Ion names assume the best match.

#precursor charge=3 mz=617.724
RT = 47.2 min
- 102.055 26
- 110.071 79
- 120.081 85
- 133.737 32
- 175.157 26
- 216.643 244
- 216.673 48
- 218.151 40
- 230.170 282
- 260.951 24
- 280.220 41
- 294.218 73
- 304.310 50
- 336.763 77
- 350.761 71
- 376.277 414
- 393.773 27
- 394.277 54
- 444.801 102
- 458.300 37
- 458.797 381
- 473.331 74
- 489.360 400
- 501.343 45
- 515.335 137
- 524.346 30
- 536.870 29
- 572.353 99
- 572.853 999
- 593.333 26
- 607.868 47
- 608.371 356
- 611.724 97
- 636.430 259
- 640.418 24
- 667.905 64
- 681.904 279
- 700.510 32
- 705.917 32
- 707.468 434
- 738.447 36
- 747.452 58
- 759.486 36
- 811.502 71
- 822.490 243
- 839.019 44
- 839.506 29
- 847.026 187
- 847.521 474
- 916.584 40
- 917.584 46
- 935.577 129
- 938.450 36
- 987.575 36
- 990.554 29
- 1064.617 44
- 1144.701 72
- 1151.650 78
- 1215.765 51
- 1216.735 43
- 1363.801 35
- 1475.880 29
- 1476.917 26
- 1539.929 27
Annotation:
- b6²⁺, 572.853
- y4, 707.468
- y1, 376.277
- y2, 489.360
- b4²⁺, 458.797
- b7²⁺, 608.371
- whole tag, 230.170
- b8²⁺, 681.904
- y3, 636.430
- y5, 822.490
- b5²⁺, 515.335
- y6, 935.577
- precursor-H2O³⁺, 611.724
- Imm-F, 120.081
- y8, 1151.650
- b1²⁺, 294.218
- b6, 1144.701
- b2²⁺, 350.761
- b3²⁺, 394.277
- b4 isotope, 917.584
- y7, 1064.617
- b4, 916.584
- b9²⁺, 738.447
- b2, 700.510
- b9, 1475.880
- Imm-E, 102.055
Proposed sequence: [+229.1629]-K[+229.1629]ISELDAFLK[+229.1629]
Match probability: 99%
Elemental formula: C78[13C]12H150N15[15N]3O22
Calculated mass: 1850.1486 Da
Explained intensity: 67%
Bond coverage: 9 of 9
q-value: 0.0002
Protein: Proteasome activator complex subunit 1 (Psme1, Q63797)
Position in protein: 36-45
Measured neutral mass: 1850.150 Da

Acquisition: Sample: Rattus norvegicus. Sample conditions: material: adenohypophysis; multiplexed conditions: negative control and GnRH (gonadorelin) treated. Enzyme: trypsin. Fragmentation was carried out by HCD, with Q Exactive HF as the instrument.